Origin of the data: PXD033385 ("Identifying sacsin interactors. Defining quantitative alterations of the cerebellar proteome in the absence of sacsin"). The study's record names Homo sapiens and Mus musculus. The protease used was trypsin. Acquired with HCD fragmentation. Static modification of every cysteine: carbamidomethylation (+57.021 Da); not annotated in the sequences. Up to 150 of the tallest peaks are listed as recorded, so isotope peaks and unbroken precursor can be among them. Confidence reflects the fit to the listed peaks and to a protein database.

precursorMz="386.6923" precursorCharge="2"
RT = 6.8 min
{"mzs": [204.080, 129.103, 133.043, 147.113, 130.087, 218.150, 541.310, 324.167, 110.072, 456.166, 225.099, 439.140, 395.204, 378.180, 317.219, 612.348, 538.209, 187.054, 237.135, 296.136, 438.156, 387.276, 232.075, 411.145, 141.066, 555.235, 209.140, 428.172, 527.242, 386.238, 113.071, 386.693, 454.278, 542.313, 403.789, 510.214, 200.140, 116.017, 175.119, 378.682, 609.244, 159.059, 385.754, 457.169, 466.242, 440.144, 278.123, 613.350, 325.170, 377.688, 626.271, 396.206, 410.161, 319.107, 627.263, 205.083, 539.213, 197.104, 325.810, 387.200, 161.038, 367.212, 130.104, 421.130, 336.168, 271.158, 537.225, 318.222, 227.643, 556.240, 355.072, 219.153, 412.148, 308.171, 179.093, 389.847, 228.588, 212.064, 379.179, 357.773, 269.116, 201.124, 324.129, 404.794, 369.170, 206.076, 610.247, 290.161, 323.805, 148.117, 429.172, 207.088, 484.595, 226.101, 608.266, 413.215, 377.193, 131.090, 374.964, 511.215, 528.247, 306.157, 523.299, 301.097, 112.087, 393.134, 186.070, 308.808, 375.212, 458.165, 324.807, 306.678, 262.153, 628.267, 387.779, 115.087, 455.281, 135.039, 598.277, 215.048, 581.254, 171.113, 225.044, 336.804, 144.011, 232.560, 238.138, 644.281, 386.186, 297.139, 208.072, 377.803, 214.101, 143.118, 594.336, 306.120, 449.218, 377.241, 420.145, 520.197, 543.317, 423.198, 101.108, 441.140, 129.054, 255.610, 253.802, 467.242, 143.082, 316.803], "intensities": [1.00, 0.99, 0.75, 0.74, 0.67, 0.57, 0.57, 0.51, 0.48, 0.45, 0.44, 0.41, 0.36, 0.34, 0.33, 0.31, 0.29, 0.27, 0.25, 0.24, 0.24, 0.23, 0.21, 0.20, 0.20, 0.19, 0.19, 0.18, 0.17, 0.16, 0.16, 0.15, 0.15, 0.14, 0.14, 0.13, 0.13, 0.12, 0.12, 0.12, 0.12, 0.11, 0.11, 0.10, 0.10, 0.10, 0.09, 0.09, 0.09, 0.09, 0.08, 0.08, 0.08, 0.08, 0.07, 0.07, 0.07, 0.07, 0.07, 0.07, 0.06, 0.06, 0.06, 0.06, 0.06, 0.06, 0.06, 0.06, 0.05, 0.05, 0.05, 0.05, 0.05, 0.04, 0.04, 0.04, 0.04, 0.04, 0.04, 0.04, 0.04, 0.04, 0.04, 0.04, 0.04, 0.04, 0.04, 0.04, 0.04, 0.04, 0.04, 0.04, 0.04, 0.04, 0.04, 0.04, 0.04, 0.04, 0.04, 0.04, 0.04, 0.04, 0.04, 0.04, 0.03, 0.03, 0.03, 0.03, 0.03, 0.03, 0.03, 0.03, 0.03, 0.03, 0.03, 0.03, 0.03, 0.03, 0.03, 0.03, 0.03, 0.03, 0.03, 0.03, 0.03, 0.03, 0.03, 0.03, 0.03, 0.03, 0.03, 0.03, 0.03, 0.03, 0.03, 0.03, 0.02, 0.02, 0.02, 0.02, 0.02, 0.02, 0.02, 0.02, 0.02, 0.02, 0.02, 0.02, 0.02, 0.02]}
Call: CASHVAK (0.99)
Modified residues: only the fixed ones | Calculated monoisotopic mass: 771.3698 Da | Share of listed intensity explained: 71% | Backbone bonds with an ion: 6 of 6 | Measured neutral mass: 771.370 Da | Termini: one end was not made by the enzyme | Order not fixed by the main ion series: none
Fragment assignments: imm K = 101.108 | imm H = 110.072 | y1-H2O = 129.103 | y1-NH3 = 130.087 | y1-NH3 M+1 = 131.090 | a1 = 133.043 | int VA-CO = 143.118 | y1 = 147.113 | y1 M+1 = 148.117 | int VA = 171.113 | int SH-CO = 197.104 | y2-H2O = 200.140 | y2-NH3 = 201.124 | a2 = 204.080 | a2 M+1 = 205.083 | int SH-H2O = 207.088 | int HV-CO = 209.140 | y2 = 218.150 | y2 M+1 = 219.153 | int SH = 225.099 | int SH M+1 = 226.101 | y4²⁺ = 227.643 | b4²⁺ = 228.588 | b2 = 232.075 | int HV = 237.135 | int HV M+1 = 238.138 | y5-H2O²⁺ = 262.153 | b5-H2O²⁺ = 269.116 | y5²⁺ = 271.158 | b5²⁺ = 278.123 | int ASH = 296.136 | int ASH M+1 = 297.139 | b3-H2O = 301.097 | int SHV-H2O = 306.157 | y6²⁺ = 306.678 | int HVA = 308.171 | y3 = 317.219 | y3 M+1 = 318.222 | b3 = 319.107 | int SHV = 324.167 | int SHV M+1 = 325.170 | p-H2O²⁺ = 377.688 | p-NH3²⁺ = 378.180 | p-NH3²⁺ M+1 = 378.682 | p²⁺ = 386.693 | int ASHV = 395.204 | int ASHV M+1 = 396.206 | a4 = 428.172 | a4 M+1 = 429.172 | b4-H2O = 438.156 | y4 = 454.278 | y4 M+1 = 455.281 | b4 = 456.166 | b4 M+1 = 457.169 | y5-H2O = 523.299 | a5 = 527.242 | a5 M+1 = 528.247 | b5-H2O = 537.225 | y5 = 541.310 | y5 M+1 = 542.313 | y5 M+2 = 543.317 | b5 = 555.235 | b5 M+1 = 556.240 | y6-H2O = 594.336 | a6 = 598.277 | b6-H2O = 608.266 | y6 = 612.348 | y6 M+1 = 613.350 | b6 = 626.271